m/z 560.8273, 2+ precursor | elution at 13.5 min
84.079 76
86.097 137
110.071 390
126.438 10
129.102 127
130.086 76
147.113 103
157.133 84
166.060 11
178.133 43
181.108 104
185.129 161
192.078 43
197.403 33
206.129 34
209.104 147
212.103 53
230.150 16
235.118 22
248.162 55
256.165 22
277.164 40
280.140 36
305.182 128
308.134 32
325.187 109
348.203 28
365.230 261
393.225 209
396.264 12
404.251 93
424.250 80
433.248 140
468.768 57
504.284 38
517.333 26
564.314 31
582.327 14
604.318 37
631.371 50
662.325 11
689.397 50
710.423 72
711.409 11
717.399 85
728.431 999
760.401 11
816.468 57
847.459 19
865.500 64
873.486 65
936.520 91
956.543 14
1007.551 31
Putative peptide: LAAHPNIVGTK (firm, 99%)
Calculated monoisotopic mass: 1119.6400 Da | Precursor error: +0.0 ppm | Intensity explained: 90% | Source protein: Dihydrodipicolinate synthase (SMACR_06596, A0A8S8ZZ58) | Location: 176-186 | Organism: Sordaria macrospora | Observed mass: 1119.640 Da | Residues the ladder does not order: none
Assigned peaks:
84.079 76 ?
86.097 137 immonium L/I
110.071 390 immonium H
126.438 10 ?
129.102 127 y1-H2O
130.086 76 y1-NH3
147.113 103 y1
157.133 84 a2
166.060 11 ?
178.133 43 ?
181.108 104 AH-CO internal
185.129 161 b2
192.078 43 ?
197.403 33 ?
206.129 34 ?
209.104 147 AH internal
212.103 53 PN internal
230.150 16 y2-H2O
235.118 22 HP internal
248.162 55 y2
256.165 22 b3
277.164 40 ?
280.140 36 AAH internal
305.182 128 y3
308.134 32 ?
325.187 109 PNI internal
348.203 28 ?
365.230 261 a4
393.225 209 b4
396.264 12 ?
404.251 93 y4
424.250 80 y8-H2O++
433.248 140 y8++
468.768 57 y9++
504.284 38 y10++
517.333 26 y5
564.314 31 ?
582.327 14 PNIVGT internal
604.318 37 b6
631.371 50 y6
662.325 11 ?
689.397 50 ?
710.423 72 y7-H2O
711.409 11 y7-NH3
717.399 85 b7
728.431 999 y7
760.401 11 ?
816.468 57 b8
847.459 19 ?
865.500 64 y8
873.486 65 b9
936.520 91 y9
956.543 14 b10-H2O
1007.551 31 y10

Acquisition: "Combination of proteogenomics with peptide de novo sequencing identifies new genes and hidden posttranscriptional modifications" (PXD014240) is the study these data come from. Sample source (organism): Sordaria macrospora. Experimental condition: strain: R19027 (wild type); genotype: wild type; genome: PRJNA391581; material: mycelium; time: 7 days; medium: BMM liquid medium; method: trypsin digestion, pH 8. The protein sample was treated with trypsin for digestion.